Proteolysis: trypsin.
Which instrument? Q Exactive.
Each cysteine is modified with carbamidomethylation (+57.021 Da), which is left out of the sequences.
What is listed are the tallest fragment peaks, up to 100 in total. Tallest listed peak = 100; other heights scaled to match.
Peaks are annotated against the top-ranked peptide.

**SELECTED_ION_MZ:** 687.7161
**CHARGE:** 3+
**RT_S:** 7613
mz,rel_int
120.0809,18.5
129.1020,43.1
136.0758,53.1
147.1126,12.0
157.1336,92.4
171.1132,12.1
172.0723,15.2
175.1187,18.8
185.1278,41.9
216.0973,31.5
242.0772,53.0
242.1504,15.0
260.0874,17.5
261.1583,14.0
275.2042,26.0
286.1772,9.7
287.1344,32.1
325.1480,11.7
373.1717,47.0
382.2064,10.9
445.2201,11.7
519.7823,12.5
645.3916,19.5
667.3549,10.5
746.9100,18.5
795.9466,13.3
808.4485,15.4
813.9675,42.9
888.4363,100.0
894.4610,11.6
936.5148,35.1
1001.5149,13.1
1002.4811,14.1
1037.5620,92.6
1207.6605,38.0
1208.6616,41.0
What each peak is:
m/z 147.11: y1
m/z 275.20: y2
m/z 645.39: y6
m/z 808.45: y7
m/z 936.51: y9
m/z 1037.56: y10
m/z 1207.66: y12
m/z 795.95: y16++
m/z 185.13: b2
m/z 286.18: b3
m/z 129.10: y1-H2O
m/z 382.21: b4-H2O
m/z 894.46: b10-NH3
m/z 157.13: a2
m/z 171.11: internal AV
m/z 172.07: internal GN
m/z 216.10: internal TN
m/z 287.13: internal TNA
m/z 136.08: Imm-Y
m/z 1208.66: y12 13C
Proposed peptides:
1) ALTNAVGNLGITGAYAEAVKK (99%)
Chemical formula: C91H153N25O29 | Error: -0.1 ppm | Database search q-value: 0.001